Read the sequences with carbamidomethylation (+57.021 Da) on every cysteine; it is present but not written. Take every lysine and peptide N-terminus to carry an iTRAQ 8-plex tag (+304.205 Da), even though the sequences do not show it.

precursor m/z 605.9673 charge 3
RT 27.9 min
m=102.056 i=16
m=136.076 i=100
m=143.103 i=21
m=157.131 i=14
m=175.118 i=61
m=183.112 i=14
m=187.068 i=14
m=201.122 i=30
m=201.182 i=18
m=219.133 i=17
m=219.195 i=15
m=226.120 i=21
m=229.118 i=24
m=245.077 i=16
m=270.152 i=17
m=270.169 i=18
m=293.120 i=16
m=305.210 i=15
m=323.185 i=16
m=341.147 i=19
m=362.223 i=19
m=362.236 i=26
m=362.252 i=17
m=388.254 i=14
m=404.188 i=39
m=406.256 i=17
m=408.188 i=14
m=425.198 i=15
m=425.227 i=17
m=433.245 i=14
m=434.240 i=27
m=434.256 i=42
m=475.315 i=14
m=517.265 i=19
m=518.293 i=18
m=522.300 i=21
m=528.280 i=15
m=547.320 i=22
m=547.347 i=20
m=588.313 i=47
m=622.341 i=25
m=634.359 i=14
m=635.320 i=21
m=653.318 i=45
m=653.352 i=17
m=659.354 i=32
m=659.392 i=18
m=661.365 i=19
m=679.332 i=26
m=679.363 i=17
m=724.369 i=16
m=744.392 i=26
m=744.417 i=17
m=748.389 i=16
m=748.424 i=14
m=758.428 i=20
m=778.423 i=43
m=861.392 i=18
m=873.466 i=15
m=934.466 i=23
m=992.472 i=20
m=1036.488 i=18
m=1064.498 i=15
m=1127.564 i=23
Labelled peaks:
175.118  y1
653.318  y5
434.256  b1
547.347  b2
634.359  b3
1064.498  b7
408.188  y3-NH3
635.320  y5-H2O
406.256  a1
102.056  immonium E
136.076  immonium Y
305.210  cleaved tag
Interpretation: EISEGDEVEVYSR (almost certain)
PTMs: only the fixed ones | Elemental formula: C70[13C]7H122N19[15N]O30 | Theoretical neutral mass: 1814.8841 Da | Matched intensity: 26% | Cleavages seen: 6 of 12 | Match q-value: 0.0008 | From protein: RNA-binding protein FXR1 (FXR1, A0ABI7Y9C6) | Position in protein: 58-70 | Precursor neutral mass: 1814.880 Da

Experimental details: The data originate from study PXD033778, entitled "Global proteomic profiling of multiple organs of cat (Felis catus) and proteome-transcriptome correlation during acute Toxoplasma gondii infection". Sampled organism(s): Felis catus. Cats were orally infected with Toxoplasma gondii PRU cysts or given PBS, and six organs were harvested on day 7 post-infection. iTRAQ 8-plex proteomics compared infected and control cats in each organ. Sample details: time: 7 days post-infection. Protease for the digest: trypsin. Mass spectrometer used: TripleTOF 5600.